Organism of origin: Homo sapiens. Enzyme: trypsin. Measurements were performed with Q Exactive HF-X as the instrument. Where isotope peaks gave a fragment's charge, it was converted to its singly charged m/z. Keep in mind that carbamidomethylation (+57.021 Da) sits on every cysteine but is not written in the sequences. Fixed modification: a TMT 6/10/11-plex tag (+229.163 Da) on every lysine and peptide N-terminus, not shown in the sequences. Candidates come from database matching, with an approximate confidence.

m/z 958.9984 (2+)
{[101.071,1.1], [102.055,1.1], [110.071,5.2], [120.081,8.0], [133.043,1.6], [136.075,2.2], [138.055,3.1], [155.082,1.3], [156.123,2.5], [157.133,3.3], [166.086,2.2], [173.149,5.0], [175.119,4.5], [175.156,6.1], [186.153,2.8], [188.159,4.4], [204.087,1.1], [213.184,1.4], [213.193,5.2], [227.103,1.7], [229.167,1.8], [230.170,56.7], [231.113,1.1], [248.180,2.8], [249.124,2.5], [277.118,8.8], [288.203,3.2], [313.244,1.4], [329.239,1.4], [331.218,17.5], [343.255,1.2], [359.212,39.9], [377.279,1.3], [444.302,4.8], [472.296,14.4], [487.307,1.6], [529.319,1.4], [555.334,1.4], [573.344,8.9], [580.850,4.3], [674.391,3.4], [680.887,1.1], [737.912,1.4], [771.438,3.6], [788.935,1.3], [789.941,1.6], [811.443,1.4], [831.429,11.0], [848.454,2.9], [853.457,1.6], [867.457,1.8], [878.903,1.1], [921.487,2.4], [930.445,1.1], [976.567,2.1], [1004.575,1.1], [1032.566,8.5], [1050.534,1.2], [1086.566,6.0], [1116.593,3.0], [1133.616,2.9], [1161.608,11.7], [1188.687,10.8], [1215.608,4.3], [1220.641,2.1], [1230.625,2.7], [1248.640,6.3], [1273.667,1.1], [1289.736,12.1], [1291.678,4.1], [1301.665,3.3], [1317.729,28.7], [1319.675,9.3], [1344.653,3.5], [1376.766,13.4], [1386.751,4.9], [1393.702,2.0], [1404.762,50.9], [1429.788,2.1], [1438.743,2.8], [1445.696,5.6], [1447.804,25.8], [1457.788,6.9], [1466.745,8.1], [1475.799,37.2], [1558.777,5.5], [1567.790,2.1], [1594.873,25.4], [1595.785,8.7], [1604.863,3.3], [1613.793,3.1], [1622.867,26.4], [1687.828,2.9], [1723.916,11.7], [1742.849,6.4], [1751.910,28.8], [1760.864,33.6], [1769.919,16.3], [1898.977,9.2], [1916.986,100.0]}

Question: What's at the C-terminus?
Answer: Phenylalanine (F)

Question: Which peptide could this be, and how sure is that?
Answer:
1) ELTEEKESAFEF | 99%

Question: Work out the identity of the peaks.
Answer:
1916.986  prec
230.170  cleaved tag
1404.762  b8
359.212  b1
1475.799  b9
1751.910  b11
1317.729  b7
1622.867  b10
1447.804  a9
1594.873  a10
331.218  a1
472.296  b2
1376.766  a8
1289.736  a7
1723.916  a11
831.429  b5
1188.687  b6
573.344  b3
277.118  y2-H2O
120.081  immonium F
1457.788  b9-H2O
1086.566  y7
1445.696  y10
1558.777  y11
1386.751  b8-H2O
444.302  a2
1215.608  y8
1344.653  y9
1604.863  b10-H2O
166.086  y1
867.457  b11-H2O++
487.307  EK internal
555.334  b3-H2O
102.055  immonium E